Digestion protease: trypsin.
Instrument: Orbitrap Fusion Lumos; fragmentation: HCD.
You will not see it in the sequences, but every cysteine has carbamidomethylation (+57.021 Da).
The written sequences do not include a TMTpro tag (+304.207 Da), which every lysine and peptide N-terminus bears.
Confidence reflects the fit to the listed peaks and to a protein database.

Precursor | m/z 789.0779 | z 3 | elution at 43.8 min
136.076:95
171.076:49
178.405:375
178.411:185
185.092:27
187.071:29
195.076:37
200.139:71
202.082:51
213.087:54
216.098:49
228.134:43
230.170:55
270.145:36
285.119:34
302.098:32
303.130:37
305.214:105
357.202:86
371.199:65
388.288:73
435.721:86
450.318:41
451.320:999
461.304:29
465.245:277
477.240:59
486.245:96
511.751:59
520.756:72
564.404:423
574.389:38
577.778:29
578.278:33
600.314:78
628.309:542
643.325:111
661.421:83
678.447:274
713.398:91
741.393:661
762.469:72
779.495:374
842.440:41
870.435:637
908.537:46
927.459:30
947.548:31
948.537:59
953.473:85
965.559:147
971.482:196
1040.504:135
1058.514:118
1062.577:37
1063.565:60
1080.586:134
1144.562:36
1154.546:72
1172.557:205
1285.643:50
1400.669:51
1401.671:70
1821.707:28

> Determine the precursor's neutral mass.
It comes to 2364.212 Da, via (m/z − 1.00728) × 3.

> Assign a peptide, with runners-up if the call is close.
  CYIETSNLDGETNLK - 99%

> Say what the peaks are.
- 136.076: imm. Y
- 187.071: internal-GE
- 200.139: internal-NL-CO
- 202.082: internal-SN
- 216.098: internal-TN
- 228.134: internal-NL
- 285.119: internal-TSN-H2O
- 302.098: internal-DGE
- 303.130: internal-TSN
- 305.214: cleaved tag
- 451.320: y1
- 465.245: b1
- 564.404: y2
- 600.314: a2
- 628.309: b2
- 661.421: y3-NH3
- 678.447: y3
- 713.398: a3
- 741.393: b3
- 762.469: y4-NH3
- 779.495: y4
- 842.440: a4
- 870.435: b4
- 908.537: y5
- 947.548: y6-H2O
- 948.537: y6-NH3
- 953.473: b5-H2O
- 965.559: y6
- 971.482: b5
- 1040.504: b6-H2O
- 1058.514: b6
- 1062.577: y7-H2O
- 1063.565: y7-NH3
- 1080.586: y7
- 1144.562: a7
- 1154.546: b7-H2O
- 1172.557: b7
- 1285.643: b8
- 1400.669: b9
- 1401.671: b9 13C

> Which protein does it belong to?
Phospholipid-transporting ATPase IA (ATP8A1, Q9Y2Q0), residues 181 to 195.

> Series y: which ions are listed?
y1, y2, y3, y4, y5, y6 and y7.

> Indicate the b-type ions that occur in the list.
b1, b2, b3, b4, b5, b6, b7, b8 and b9.

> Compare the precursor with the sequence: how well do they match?
Referenced to the computed m/z of 789.0782, the error is -0.4 ppm.